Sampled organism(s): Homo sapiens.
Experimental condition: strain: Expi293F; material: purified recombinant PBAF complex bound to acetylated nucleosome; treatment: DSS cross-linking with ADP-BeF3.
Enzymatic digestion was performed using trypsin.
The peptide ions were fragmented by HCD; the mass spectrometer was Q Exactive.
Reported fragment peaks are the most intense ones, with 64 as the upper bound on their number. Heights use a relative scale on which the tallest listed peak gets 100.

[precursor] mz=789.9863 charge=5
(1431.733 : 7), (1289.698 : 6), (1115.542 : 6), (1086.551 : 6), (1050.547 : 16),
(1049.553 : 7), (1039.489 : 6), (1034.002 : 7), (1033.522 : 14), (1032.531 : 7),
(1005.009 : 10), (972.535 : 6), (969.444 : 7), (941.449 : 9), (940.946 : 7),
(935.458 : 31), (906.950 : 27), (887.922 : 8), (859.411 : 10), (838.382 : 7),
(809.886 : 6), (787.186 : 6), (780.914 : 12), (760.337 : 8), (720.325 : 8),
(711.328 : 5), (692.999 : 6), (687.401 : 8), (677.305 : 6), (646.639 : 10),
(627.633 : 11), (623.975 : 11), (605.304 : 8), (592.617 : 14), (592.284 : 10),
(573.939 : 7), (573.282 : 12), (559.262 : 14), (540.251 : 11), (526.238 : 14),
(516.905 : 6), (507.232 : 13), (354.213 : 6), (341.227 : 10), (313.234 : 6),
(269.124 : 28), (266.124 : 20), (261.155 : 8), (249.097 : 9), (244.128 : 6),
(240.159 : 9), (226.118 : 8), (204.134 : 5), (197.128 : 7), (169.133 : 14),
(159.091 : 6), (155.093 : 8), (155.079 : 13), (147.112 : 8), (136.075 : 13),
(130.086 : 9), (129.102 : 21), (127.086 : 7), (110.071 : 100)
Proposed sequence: HQGTVTEDKNNASHVVYPVPGNLEEEEWVRPVM[+57.0215]K, unlikely
Fragment annotation:
* 147.112 = y1
* 687.401 = y5
* 972.535 = y7
* 935.458 = y15++
* 623.975 = y15+++
* 1033.522 = y17++
* 266.124 = b2
* 760.337 = b14++
* 507.232 = b14+++
* 809.886 = b15++
* 540.251 = b15+++
* 859.411 = b16++
* 573.282 = b16+++
* 940.946 = b17++
* 627.633 = b17+++
* 692.999 = b19+++
* 129.102 = y1-H2O
* 130.086 = y1-NH3
* 249.097 = b2-NH3
* 169.133 = internal-PV-CO
* 197.128 = internal-PV
* 244.128 = internal-DK
* 269.124 = internal-PGN
* 110.071 = imm. H
* 136.075 = imm. Y
* 159.091 = imm. W
* 941.449 = b17++ iso1